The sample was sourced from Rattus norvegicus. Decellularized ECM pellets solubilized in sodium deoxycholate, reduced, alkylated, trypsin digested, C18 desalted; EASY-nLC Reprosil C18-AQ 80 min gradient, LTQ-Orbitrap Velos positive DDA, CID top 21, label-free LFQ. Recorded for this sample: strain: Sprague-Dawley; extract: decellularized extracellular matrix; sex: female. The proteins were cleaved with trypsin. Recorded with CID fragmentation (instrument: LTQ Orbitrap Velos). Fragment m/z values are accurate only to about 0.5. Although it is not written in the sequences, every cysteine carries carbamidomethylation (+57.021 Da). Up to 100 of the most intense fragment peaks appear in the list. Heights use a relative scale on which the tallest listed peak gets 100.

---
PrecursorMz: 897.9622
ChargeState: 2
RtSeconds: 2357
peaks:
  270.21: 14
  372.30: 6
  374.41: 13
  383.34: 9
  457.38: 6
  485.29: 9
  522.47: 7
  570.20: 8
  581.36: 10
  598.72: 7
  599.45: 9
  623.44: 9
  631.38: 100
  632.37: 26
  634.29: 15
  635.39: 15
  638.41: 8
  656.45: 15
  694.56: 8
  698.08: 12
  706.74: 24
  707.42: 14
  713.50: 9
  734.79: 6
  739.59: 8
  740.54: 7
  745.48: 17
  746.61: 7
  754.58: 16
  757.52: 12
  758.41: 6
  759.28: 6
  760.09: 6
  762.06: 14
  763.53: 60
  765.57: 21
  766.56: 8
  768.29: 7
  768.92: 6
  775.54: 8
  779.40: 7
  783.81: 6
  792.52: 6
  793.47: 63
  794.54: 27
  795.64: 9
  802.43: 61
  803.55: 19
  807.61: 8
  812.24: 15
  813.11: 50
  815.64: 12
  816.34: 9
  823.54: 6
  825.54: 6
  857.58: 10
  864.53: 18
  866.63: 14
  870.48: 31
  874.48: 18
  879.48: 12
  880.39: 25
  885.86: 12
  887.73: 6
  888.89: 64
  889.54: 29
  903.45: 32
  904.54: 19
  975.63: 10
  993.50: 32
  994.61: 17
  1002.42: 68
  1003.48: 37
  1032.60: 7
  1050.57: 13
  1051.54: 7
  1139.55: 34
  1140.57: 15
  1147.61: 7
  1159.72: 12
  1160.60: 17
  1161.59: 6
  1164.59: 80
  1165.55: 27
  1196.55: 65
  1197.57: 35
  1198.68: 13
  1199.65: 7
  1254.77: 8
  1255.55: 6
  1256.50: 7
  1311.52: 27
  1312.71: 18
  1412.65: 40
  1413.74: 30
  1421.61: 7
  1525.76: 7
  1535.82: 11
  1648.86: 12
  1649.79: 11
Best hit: AVVITDGHVTGNPCGGIK
Estimated confidence: 0.99
Mods: only the fixed ones | Formula: C76H127N23O25S | Monoisotopic mass: 1793.9094 Da | Precursor error: +0.2 ppm | Explained intensity: 70% | Source protein: Collagen alpha-2(VI) chain (Col6a2, A6JKC0) | Precursor neutral mass: 1793.910 Da | Order taken from the database: A1-V2, P13-C14
Assigned peaks:
631.38 → y6+
1164.59 → b12+
1002.42 → y10+
1196.55 → y12+
888.89 → parent-H2O++
793.47 → b8+
802.43 → y8+
763.53 → y15++
813.11 → y16++
1412.65 → y14+
1003.48 → y10+ M+1
1197.57 → y12+ M+1
1139.55 → y11+
903.45 → y9+
993.50 → b10+
1413.74 → y14+ M+1
794.54 → b8+ M+1
1311.52 → y13+
1165.55 → b12+ M+1
632.37 → y6+ M+1
706.74 → y14++
904.54 → y9+ M+1
803.55 → y8+ M+1
874.48 → b9-H2O+
864.53 → a9+
1312.71 → y13+ M+1
994.61 → b10+ M+1
745.48 → y7+
656.45 → b7+ or y13++
1140.57 → y11+ M+1
270.21 → b3+
1050.57 → b11+
1648.86 → b17+
1649.79 → b17+ M+1
1535.82 → b16+
581.36 → b6-H2O+
383.34 → b4+
599.45 → b6+
775.54 → b8-H2O+
638.41 → b7-H2O+
570.20 → y11++
1525.76 → y15+
1032.60 → b11-H2O+
1421.61 → b14+
1147.61 → b12-NH3+
598.72 → y12++
1051.54 → b11+ M+1
746.61 → y7+ M+1